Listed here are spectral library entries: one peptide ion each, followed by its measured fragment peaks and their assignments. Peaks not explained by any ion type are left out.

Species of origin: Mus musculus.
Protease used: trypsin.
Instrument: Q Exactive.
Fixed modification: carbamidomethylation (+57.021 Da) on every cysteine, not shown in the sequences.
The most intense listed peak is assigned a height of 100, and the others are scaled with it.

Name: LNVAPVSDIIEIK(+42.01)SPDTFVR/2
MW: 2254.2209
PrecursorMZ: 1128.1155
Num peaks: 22
169.096 5 int AP
169.133 10 int PV-CO
175.118 8 y1
197.128 5 int PV
214.117 7 int NV
228.134 100 b2
285.155 6 int NVA
327.202 82 b3
398.239 11 b4
399.187 30 int PVSD
512.270 23 int PVSDI
522.302 23 y4
625.355 6 int PVSDII
734.383 51 y6
821.413 62 y7
909.505 9 b9
991.518 64 y8
1104.598 41 y9
1233.646 64 y10
1346.731 79 y11
1574.840 8 y13
1857.993 74 y16
Conf.: 0.99

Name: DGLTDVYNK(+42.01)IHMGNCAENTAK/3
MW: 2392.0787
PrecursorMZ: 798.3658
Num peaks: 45
104.053 4 M immonium
110.071 5 H immonium
126.091 14 K(ac)-NH3 immonium
129.102 20 y1-H2O
130.086 5 y1-NH3
136.075 9 Y immonium
143.118 2 K(ac) immonium
147.113 11 y1
173.055 10 b2
215.139 6 int LT
217.082 8 int TD
218.150 11 y2
258.144 12 a3
272.159 4 int GLT
285.155 7 int NK(+42.01)
286.139 24 b3
316.149 6 int TDV
319.197 6 y3
369.176 11 b4-H2O
387.186 14 b4
398.238 4 int NK(+42.01)I
433.240 10 y4
448.218 25 int YNK(+42.01)
484.202 8 b5-H2O
502.213 7 b5
561.302 3 int YNK(+42.01)I
562.285 3 y5
583.272 3 b6-H2O
633.318 3 y6
673.301 6 y12++
793.353 6 y7
806.370 3 y14-H2O++
888.397 8 y15-NH3++
907.392 5 y8
964.413 39 y9
1095.452 38 y10
1232.512 96 y11
1345.596 16 y12
1515.704 19 y13
1629.744 45 y14
1792.803 100 y15
1891.873 39 y16
2006.900 64 y17
2090.913 14 y18-NH3
2107.952 62 y18
Conf.: 0.99

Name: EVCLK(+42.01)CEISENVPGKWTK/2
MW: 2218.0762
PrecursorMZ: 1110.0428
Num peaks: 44
126.091 13 K(ac)-NH3 immonium
129.102 4 y1-H2O
130.086 1 y1-NH3
133.043 10 C(cam) immonium
147.113 2 y1
201.123 5 a2
229.118 1 b2
246.127 2 int CL-CO
248.160 6 y2
274.121 3 int CL
283.176 10 int PGK
284.196 2 int LK(+42.01)
290.080 1 int CE
331.144 2 int K(+42.01)C
371.138 18 b3-H2O
389.148 15 b3
403.164 1 int CEI
434.239 16 y3
444.227 11 int CLK(+42.01)
460.185 4 int K(+42.01)CE
469.256 8 int PGKW
484.221 10 b4-H2O
502.234 4 b4
570.304 6 int PGKWT
573.269 4 int LK(+42.01)CE
619.356 4 y5
654.327 9 b5-H2O
672.335 5 b5
698.400 8 y6-H2O
716.407 100 y6
814.355 1 b6-H2O
815.477 7 y7
859.437 1 y14++
929.519 4 y8
961.412 2 b7
1058.567 4 y9
1074.493 2 b8
1145.593 25 y10
1258.674 12 y11
1387.719 7 y12
1503.680 2 b12
1547.740 21 y13
1717.863 5 y14
2219.080 19 precursor
Conf.: 0.99

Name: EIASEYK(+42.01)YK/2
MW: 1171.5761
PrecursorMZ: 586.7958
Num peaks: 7
126.091 23 K(ac)-NH3 immonium
215.138 100 a2
310.175 24 y2
480.283 24 y3
643.342 26 y4
859.416 42 y6
930.454 86 y7
Conf.: 0.98

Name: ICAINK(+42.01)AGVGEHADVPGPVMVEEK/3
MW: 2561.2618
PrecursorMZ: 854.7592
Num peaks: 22
129.102 8 y1-H2O
246.126 10 a2
254.150 15 int VPG
258.144 4 y2-H2O
274.121 32 b2
276.155 4 y2
285.155 8 int AGVG
345.158 55 b3
351.202 4 int VPGP
387.187 8 y3-H2O
405.197 4 y3
504.266 9 y4
635.305 9 y5
985.500 100 y9
1084.567 4 y10
1199.594 6 y11
1270.633 4 y12
1749.855 11 y17
1820.884 34 y18
2105.033 63 y20
2218.106 22 y21
2289.153 35 y22
Conf.: 0.99

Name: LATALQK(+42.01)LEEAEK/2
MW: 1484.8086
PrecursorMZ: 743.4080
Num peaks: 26
101.071 11 Q immonium
129.102 44 y1-H2O
130.086 14 y1-NH3
145.097 16 int AT-CO
147.113 26 y1
157.133 45 a2
173.092 29 int AT
185.128 52 b2
242.149 20 int LQ
258.144 16 y2-H2O
268.165 36 b3-H2O
286.176 40 b3
339.203 40 b4-H2O
347.191 31 y3
357.213 25 b4
372.176 18 int LEE
412.254 8 int LQK(+42.01)
476.235 24 y4
605.276 45 y5
718.360 76 y6
888.465 89 y7
998.517 11 y8-H2O
999.501 63 y8-NH3
1016.525 100 y8
1129.609 74 y9
1200.652 44 y10
Conf.: 0.99